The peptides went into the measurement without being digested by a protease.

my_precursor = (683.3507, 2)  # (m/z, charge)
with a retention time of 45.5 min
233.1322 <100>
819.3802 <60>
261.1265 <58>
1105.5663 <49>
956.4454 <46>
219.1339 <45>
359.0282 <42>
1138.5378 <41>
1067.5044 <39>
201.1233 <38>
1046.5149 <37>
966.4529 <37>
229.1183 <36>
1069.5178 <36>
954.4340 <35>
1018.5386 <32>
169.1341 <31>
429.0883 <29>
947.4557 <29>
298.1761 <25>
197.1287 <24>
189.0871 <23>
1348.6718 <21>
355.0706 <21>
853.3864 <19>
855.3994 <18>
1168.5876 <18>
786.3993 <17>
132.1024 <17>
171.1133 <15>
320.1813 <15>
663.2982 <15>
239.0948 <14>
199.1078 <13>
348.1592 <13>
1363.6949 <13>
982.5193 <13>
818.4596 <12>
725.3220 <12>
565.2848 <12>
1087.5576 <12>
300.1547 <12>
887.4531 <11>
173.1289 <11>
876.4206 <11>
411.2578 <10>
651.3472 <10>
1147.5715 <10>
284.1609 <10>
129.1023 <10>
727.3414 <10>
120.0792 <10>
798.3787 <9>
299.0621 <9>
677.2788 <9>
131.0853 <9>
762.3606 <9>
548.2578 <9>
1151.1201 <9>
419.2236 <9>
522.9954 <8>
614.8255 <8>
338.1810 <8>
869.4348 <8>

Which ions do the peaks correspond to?
y1 (132.1024), y2 (219.1339), y3 (320.1813), y8 (818.4596), y10 (1018.5386), y11 (1105.5663), b2 (261.1265), b3 (348.1592), b6 (677.2788), b8 (876.4206), b9 (947.4557), b10 (1046.5149), b11 (1147.5715), y2-H2O (201.1233), y11-H2O (1087.5576), b2-CH4SO (197.1287), b3-CH4SO (284.1609), b10-CH4SO (982.5193), b11-H2O++ (565.2848), a2 (233.1322), precursor-CH4SO++ (651.3472)

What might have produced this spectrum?
M[+15.9949]LSAEEKAAVTSL
Reliability: 99%
Competing matches: -